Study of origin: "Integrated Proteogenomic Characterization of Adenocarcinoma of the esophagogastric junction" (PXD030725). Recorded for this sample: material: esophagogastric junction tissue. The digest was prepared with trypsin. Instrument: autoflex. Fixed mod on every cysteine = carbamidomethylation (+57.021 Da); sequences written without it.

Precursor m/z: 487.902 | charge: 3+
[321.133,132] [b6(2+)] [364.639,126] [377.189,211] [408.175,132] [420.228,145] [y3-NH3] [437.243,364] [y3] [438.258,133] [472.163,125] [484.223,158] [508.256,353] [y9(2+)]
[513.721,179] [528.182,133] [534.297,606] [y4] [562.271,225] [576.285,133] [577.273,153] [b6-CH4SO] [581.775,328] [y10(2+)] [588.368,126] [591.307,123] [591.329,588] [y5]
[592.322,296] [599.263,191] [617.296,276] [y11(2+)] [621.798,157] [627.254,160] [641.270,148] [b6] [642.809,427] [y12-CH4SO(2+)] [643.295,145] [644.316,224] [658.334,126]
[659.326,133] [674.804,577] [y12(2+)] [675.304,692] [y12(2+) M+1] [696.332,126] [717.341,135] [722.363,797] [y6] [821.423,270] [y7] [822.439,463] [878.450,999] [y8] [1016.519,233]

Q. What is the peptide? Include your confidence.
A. IDAM[Oxidation]HGVMGPYVR
ID confidence: 99%

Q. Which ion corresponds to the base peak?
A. The signal at m/z 878.450 corresponds to y8, namely the last 8 residues (GVMGPYVR), charge 1+.